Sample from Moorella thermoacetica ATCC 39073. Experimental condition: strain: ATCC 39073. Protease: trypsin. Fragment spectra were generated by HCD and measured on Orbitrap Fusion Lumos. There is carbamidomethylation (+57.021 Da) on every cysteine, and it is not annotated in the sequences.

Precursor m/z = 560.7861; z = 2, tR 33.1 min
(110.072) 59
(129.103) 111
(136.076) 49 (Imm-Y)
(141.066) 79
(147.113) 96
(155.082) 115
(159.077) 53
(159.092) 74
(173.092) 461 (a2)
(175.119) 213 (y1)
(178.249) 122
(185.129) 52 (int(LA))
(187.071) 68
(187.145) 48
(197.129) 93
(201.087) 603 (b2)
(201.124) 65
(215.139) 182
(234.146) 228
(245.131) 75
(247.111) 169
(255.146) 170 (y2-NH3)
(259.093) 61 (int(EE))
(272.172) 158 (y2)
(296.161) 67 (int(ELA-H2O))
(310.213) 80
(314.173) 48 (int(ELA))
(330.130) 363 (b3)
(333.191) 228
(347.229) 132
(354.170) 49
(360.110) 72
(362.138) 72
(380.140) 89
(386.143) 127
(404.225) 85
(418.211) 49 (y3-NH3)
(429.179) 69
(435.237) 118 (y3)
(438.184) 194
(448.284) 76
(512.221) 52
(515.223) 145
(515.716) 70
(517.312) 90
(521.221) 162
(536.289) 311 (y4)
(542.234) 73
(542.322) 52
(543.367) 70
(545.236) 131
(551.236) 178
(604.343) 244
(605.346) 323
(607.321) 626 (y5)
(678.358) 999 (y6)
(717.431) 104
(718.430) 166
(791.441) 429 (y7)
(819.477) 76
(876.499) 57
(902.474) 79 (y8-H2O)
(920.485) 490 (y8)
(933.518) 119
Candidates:
#1 AEELAATYPR	confident
Modifications: none; Chemical formula: C49H77N13O17; Monoisotopic mass: 1119.5560 Da; Precursor mass error: +1.4 ppm; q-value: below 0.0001; Measured neutral mass: 1119.558 Da; Order not shown by the fragments: A1-E2
Looks chimeric with: ADGGTLSLAASR, 2+, precursor 559.79. Ions: b2 187.071, y3 333.191, y4 404.225, y5 517.312, y6 604.343, y7 717.431